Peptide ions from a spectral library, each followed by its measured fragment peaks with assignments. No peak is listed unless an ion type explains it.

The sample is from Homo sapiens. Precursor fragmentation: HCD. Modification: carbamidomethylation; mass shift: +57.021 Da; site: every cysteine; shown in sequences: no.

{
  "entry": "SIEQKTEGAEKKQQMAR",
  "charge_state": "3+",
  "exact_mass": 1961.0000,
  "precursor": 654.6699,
  "peaks": [[102.0548, 7, "imm E"], [129.0656, 6, "internal GA"], [173.1276, 100, "a2"], [175.1181, 10, "y1"], [201.1224, 27, "b2"], [240.0966, 10, "internal EQ-H2O"], [258.1066, 8, "internal EQ"], [330.1646, 8, "b3"], [381.2080, 8, "y6^2"], [445.2535, 12, "y7^2"], [505.2513, 10, "y4"], [573.8034, 12, "y10^2"], [587.9642, 7, "y15^3"], [633.3104, 28, "y5"], [638.3208, 12, "y11^2"], [688.8480, 35, "y12^2"], [744.3831, 8, "y6-NH3"], [752.8963, 27, "y13^2"], [761.4034, 17, "y6"], [808.4143, 17, "y14-NH3^2"], [816.9241, 14, "y14^2"], [872.4437, 13, "y15-H2O^2"], [881.4456, 40, "y15^2"]]
}
Confidence in the match: 99%